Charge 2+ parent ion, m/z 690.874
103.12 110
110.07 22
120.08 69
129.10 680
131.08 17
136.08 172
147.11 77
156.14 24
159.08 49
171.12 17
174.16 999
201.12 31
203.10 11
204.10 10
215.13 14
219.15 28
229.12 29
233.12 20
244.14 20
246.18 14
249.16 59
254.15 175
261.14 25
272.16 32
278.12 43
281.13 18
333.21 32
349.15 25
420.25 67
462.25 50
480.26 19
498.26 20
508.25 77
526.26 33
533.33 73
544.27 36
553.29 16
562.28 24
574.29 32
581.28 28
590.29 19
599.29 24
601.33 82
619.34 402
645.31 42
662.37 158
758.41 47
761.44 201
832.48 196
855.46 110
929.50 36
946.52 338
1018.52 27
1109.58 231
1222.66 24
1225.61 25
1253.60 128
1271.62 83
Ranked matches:
- ASLYNAVELSSVK (99%)
Mods: none | Calculated monoisotopic mass: 1379.7296 Da | Cleavages seen: 10 of 12 | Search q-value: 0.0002 | Observed mass: 1379.733 Da | Order not fixed by the main ion series: A1-S2, V12-K13
Annotated peaks: 129.10: y1-18, 136.08: immonium Y, 246.18: y2, 254.15: b3-18, 272.16: b3, 333.21: y3, 349.15: internal YNA, 420.25: y4, 533.33: y5, 662.37: y6, 761.44: y7, 832.48: y8, 929.50: y9-17, 946.52: y9, 1109.58: y10, 1222.66: y11

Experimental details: Proteolytic enzyme: trypsin.